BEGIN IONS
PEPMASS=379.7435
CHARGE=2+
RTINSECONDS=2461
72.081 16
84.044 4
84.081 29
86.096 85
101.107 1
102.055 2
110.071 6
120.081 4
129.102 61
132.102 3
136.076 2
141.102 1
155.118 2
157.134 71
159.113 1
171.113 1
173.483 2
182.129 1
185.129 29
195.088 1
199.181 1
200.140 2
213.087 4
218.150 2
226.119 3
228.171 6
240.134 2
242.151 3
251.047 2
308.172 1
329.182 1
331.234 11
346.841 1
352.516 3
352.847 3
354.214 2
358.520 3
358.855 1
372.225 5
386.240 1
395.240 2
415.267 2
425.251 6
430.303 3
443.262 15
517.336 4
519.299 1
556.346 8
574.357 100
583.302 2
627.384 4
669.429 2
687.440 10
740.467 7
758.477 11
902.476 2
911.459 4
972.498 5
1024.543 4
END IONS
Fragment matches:
| m/z | ion |
|---|---|
| 132.102 | y1 |
| 331.234 | y3 |
| 430.303 | y4 |
| 517.336 | y5 |
| 574.357 | y6 |
| 687.440 | y7 |
| 185.129 | b2 |
| 242.151 | b3 |
| 329.182 | b4 |
| 556.346 | b6 |
| 627.384 | b7 |
| 669.429 | y7-H2O |
| 157.134 | a2 |
| 758.477 | p |
| 171.113 | internal LG |
| 200.140 | internal KA |
| 228.171 | internal VK |
| 372.225 | internal GSVK |
| 386.240 | internal SVKA |
| 72.081 | immonium V |
| 84.081 | immonium K-NH3 |
| 86.096 | immonium L/I |
| 101.107 | immonium K |
Peptide matches:
#1 ALGSVKAI	high, 99%
Mods: none; Theoretical neutral mass: 757.4698 Da; Precursor error: +3.5 ppm; Explained intensity: 71%; Protein's organism: Homo sapiens

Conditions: Origin (species): Homo sapiens. Sample conditions: run type: fraction series; strain: SK-N-MC expressing HLA-A*02:01; material: cells; health: Ewing sarcoma; treatment: untreated; extract: HLA class I peptides (bb7.2 immunoprecipitation); fraction: 6. Enzyme: none (no digestion step). Which instrument? Orbitrap Fusion.